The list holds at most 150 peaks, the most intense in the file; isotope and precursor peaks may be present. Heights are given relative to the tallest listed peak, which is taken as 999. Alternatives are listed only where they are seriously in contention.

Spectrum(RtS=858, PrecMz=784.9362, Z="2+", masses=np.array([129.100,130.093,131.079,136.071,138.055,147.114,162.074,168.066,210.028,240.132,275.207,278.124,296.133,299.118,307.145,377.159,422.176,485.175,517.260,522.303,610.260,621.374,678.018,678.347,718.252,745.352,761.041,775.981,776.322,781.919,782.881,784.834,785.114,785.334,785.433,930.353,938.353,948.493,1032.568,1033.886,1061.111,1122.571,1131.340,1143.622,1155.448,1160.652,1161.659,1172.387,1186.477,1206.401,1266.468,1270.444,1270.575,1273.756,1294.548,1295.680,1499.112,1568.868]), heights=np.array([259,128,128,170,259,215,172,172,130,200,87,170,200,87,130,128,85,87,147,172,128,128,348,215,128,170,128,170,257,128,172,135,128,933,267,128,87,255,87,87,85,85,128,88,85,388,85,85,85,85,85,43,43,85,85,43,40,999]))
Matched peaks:
m/z 147.114: y1 +K
m/z 275.207: y2 +K
m/z 948.493: y8
m/z 1160.652: y10 +LV
m/z 1273.756: y11 +I
m/z 296.133: b3 +ASH
m/z 522.303: b5 +IL
m/z 621.374: b6 +V
m/z 1122.571: b10
m/z 1143.622: y10-NH3
m/z 278.124: b3-H2O
m/z 131.079: a2
m/z 1568.868: precursor
m/z 1161.659: y10 iso1
Proposed sequence: ASHILVKDEETAKK 0.99
Modified residues: none | Precursor mass error: +0.6 ppm | Explained intensity: 31% | Bond coverage: 7 of 13 | Observed mass: 1567.858 Da | Residues whose order the peaks leave open: A1-H3, K7-E10, T11-A12

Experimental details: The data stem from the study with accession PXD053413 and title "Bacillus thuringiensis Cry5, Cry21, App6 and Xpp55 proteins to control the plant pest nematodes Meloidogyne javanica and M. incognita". Species of origin: Bacillus thuringiensis. The digest was prepared with trypsin. Instrument = TripleTOF 6600.